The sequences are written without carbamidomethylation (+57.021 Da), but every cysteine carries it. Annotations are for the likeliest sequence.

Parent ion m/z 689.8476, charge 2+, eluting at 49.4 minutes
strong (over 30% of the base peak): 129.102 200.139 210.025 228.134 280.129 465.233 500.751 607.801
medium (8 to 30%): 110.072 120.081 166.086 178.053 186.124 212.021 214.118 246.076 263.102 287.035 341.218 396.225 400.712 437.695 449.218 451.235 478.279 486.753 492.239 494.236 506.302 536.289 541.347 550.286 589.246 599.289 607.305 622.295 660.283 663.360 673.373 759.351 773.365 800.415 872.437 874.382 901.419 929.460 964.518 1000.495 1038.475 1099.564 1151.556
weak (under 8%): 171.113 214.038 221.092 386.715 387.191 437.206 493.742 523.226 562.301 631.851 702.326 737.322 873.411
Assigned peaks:
110.072: immonium H
120.081: immonium F
166.086: y1
171.113: int AV
186.124: int VN-CO
200.139: a2
214.118: int VN
228.134: b2
263.102: y2-NH3
280.129: y2
341.218: b3
400.712: b7++
465.233: b8++
478.279: b4
492.239: b9-NH3++
500.751: b9++
550.286: b10++
607.305: b11++
663.360: b6
800.415: b7
901.419: y8
929.460: b8
1000.495: b9
1038.475: y9
1099.564: b10
1151.556: y10
Assignment: NIIHGQHEAVNF
Est. probability: 99%
Mods: none; Mass error: +1.2 ppm; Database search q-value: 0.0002; Organism: Homo sapiens; Order not fixed by the main ion series: N1-I2, G5-Q6

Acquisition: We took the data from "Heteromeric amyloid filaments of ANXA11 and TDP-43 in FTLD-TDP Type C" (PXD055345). The biological material was derived from Homo sapiens. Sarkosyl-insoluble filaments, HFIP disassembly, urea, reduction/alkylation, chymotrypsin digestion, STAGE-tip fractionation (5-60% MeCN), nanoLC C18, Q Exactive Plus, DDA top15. Conditions of this sample: material: prefrontal cortex, sarkosyl-insoluble filament extract; clinical group: FTLD-TDP type C; extract: sarkosyl-insoluble, chymotrypsin digest; fraction: 3. Protease: chymotrypsin. Peptides were fragmented with HCD and the spectra were recorded on Q Exactive Plus.